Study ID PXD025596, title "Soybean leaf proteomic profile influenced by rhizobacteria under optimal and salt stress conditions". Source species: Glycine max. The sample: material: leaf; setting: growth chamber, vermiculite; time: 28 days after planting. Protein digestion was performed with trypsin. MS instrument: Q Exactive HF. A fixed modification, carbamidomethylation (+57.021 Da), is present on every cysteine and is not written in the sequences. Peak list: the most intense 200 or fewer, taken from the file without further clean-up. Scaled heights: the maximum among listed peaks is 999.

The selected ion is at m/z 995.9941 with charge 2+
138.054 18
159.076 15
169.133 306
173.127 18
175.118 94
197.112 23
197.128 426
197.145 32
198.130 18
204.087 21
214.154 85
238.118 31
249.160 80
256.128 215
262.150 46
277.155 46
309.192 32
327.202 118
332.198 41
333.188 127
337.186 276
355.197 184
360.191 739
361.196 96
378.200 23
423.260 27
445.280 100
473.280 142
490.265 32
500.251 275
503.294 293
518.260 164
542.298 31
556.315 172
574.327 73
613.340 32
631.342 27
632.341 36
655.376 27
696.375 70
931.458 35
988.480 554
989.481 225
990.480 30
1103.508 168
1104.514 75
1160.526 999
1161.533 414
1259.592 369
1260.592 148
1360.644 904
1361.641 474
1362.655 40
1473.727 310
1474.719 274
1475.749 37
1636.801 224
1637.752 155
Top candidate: SAPVYITVGDGGNQEGLASR
Conf.: secure, 99%
Calculated mass: 1989.9756 Da
Share of listed intensity explained: 90%
Cleavages seen: 15 of 19
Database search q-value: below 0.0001
Measured neutral mass: 1989.974 Da
Order not shown by the fragments: S1-A2, G12-Q14, G16-L17
Ion assignments: 159.076 b2, 169.133 int. PV-CO, 175.118 y1, 197.128 int. PV, 198.130 int. PV+i, 238.118 b3-H2O, 249.160 int. YI-CO, 256.128 b3, 262.150 y2, 277.155 int. YI, 327.202 a4, 333.188 y3, 337.186 b4-H2O, 355.197 b4, 360.191 int. PVY, 361.196 int. PVY+i, 378.200 int. YIT, 490.265 a5, 500.251 b5-H2O, 503.294 y5, 518.260 b5, 574.327 int. PVYIT, 613.340 b6-H2O, 631.342 b6, 632.341 y6, 931.458 y9, 988.480 y10, 989.481 y10+i, 990.480 y10+2i, 1103.508 y11, 1104.514 y11+i, 1160.526 y12, 1161.533 y12+i, 1259.592 y13, 1260.592 y13+i, 1360.644 y14, 1361.641 y14+i, 1362.655 y14+2i, 1473.727 y15, 1474.719 y15+i, 1636.801 y16